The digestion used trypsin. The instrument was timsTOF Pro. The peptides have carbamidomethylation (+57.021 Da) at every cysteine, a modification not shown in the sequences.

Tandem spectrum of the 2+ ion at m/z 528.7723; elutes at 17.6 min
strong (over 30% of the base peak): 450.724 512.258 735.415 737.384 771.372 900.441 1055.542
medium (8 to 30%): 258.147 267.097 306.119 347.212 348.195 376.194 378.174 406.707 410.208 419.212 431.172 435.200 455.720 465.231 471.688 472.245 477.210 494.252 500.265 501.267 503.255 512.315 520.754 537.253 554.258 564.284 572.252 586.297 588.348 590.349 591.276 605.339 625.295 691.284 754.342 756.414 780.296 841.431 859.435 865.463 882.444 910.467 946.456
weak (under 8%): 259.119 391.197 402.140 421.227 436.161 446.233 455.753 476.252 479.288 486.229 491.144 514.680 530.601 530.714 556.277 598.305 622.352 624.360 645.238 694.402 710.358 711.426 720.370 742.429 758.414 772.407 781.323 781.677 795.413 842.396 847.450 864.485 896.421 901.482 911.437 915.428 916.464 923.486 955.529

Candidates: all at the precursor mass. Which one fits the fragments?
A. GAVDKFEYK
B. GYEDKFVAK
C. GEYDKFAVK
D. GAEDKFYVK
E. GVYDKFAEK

E fits best. The counts of b and y ions that match are 3 for A, 2 for B, 2 for C, 2 for D and 9 for E.

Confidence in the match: 99%
Peak annotations: {"900.441": "y7+", "450.724": "y7++", "737.384": "y6+", "494.252": "y4+", "882.444": "y7-H2O+", "605.339": "y5-NH3+", "455.720": "b8++", "500.265": "y8++", "554.258": "int YDKF", "258.147": "y2-H2O+", "710.358": "b6+", "476.252": "y4-H2O+", "720.370": "y6-NH3+", "622.352": "y5+", "391.197": "b7++"}